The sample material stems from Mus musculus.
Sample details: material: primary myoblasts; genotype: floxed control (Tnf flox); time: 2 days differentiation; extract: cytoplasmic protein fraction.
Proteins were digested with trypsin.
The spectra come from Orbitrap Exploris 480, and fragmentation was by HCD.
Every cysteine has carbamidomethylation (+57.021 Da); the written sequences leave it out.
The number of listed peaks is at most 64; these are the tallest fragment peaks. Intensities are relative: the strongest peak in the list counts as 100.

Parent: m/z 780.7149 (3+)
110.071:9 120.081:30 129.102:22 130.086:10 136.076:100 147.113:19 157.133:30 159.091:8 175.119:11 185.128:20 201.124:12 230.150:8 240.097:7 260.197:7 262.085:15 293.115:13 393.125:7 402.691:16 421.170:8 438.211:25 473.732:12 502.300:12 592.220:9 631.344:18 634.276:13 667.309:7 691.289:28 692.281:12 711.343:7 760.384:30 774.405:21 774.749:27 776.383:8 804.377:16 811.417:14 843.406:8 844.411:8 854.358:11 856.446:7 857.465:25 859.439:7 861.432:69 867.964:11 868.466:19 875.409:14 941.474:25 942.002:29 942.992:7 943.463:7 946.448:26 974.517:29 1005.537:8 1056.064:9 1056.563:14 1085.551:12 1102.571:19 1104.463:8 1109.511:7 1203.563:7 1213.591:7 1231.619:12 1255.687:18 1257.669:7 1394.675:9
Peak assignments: y1 147.113 | y2 260.197 | y4 502.300 | y5 631.344 | y6 760.384 | y7 861.432 | y8 974.517 | y9 1102.571 | y10 1231.619 | y11 1394.675 | b2 262.085 | b3 393.125 | b5 592.220 | b6 691.289 | b7 804.377 | b8 875.409 | b9 946.448 | b10 1109.511 | y1-H2O 129.102 | y1-NH3 130.086 | y7-NH3 844.411 | y9-NH3 1085.551 | y10-H2O 1213.591 | a7 776.383 | IA-CO internal 157.133 | IA internal 185.128 | YE internal 293.115 | YEQ internal 421.170 | immonium Y 136.076
Rank 1: TCMAQVIAAYEQLTEENQIK
Chance of being right: 99%
Molecular formula: C99H162N26O35S2
Theoretical neutral mass: 2339.1137 Da